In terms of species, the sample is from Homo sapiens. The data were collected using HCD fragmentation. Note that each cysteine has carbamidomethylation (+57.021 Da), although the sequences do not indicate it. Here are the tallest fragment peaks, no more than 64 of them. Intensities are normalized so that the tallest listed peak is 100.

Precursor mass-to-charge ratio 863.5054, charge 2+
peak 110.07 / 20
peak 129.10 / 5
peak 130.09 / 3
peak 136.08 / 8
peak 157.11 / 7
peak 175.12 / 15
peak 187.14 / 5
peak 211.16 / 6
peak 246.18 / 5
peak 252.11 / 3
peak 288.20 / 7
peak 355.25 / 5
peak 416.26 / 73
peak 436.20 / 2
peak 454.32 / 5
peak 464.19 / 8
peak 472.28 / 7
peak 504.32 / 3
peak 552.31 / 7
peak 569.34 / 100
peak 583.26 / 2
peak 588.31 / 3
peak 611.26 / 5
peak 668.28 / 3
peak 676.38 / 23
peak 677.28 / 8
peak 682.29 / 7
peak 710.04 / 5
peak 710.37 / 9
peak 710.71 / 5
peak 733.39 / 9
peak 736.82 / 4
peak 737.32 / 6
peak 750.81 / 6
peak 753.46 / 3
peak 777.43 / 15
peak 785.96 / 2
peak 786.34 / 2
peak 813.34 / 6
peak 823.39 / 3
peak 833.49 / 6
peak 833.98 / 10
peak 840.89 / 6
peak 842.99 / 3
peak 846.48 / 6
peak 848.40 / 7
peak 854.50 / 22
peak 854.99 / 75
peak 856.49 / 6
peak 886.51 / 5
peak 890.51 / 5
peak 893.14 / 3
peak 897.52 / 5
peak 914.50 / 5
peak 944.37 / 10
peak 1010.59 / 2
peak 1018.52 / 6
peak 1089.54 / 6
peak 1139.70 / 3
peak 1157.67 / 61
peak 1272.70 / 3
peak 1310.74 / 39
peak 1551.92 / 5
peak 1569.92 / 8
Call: RVVVDALSGLKGDLAGR, high
Modifications: none
Formula: C74H132N24O23
Calculated monoisotopic mass: 1724.9897 Da
Precursor error: +3.8 ppm
Bonds covered: 9 of 16
Species: Homo sapiens
Ions assigned: 175.12: y1, 416.26: y4, 588.31: y6, 886.51: y9, 1157.67: y12, 1272.70: y13, 355.25: b3, 454.32: b4, 569.34: b5, 753.46: b7, 897.52: b9, 1310.74: b13, 157.11: y1-H2O, 552.31: b5-NH3, 854.50: parent-H2O^2+, 854.99: parent-NH3^2+